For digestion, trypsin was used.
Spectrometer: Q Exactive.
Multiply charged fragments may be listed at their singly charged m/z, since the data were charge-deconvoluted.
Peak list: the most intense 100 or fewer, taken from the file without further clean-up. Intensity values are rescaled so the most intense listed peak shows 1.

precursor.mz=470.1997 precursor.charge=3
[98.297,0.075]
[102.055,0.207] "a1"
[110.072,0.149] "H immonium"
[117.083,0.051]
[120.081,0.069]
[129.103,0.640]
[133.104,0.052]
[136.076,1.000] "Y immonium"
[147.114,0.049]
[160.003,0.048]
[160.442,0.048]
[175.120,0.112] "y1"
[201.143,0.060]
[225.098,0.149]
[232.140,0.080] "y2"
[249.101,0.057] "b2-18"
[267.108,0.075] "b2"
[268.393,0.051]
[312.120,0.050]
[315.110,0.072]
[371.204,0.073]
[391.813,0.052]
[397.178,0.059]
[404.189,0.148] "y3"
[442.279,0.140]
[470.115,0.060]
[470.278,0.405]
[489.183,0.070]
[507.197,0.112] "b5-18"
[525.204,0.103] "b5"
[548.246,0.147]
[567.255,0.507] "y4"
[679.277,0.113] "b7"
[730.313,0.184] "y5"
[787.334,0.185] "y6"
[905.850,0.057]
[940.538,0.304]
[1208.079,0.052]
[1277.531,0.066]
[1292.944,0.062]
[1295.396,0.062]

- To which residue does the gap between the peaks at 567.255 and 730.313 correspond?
  The gap equals 163.058 and corresponds to tyrosine (Y), which has a residue mass of 163.063.

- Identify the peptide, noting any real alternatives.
  EHGNSPGYYD(+57.02)GR
Confidence: fairly confident, 90%